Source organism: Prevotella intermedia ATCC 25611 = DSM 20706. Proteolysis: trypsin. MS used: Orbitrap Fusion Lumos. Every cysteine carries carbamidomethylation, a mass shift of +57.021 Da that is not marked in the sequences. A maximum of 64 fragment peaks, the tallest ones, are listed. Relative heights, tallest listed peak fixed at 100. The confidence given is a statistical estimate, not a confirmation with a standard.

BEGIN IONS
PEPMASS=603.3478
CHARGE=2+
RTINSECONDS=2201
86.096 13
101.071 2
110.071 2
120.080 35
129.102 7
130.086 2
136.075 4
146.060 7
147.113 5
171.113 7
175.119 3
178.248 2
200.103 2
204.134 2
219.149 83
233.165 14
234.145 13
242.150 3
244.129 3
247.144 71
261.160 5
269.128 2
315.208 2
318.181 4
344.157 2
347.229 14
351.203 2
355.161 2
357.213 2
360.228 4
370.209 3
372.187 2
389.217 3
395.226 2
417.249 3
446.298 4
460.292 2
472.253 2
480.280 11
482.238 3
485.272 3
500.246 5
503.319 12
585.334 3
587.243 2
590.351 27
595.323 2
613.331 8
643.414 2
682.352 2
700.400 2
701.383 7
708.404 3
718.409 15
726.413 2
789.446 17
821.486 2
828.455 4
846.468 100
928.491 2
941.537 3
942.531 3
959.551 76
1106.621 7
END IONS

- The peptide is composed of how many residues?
  Residues: 12.

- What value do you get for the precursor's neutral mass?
  M = (m/z − 1.00728) × 2 = 1204.681 Da.

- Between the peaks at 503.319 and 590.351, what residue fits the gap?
  Between the peaks lies a gap of 87.032, matching serine (S), for which the residue mass is 87.032.

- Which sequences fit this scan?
  VFLGAQSGVLSK
Assignment confidence: high, 99%
Also possible: nothing close

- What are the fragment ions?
  86.10 -> Imm-L/I, 101.07 -> Imm-Q, 120.08 -> Imm-F, 129.10 -> y1-H2O, 130.09 -> y1-NH3, 147.11 -> y1, 171.11 -> internal-LG, 200.10 -> internal-AQ, 219.15 -> a2, 233.17 -> internal-FL-CO, 234.15 -> y2, 242.15 -> internal-LGA, 244.13 -> internal-SGV, 247.14 -> b2, 261.16 -> internal-FL, 318.18 -> internal-FLG, 344.16 -> internal-GAQS, 347.23 -> y3, 357.21 -> internal-SGVL, 360.23 -> b3, 370.21 -> internal-LGAQ, 372.19 -> internal-QSGV, 389.22 -> internal-FLGA, 395.23 -> y8++, 417.25 -> b4, 446.30 -> y4, 480.28 -> y10++, 503.32 -> y5, 590.35 -> y6, 700.40 -> y7-H2O, 701.38 -> y7-NH3, 718.41 -> y7, 789.45 -> y8, 828.46 -> y9-H2O, 846.47 -> y9, 941.54 -> y10-H2O, 942.53 -> y10-NH3, 959.55 -> y10, 1106.62 -> y11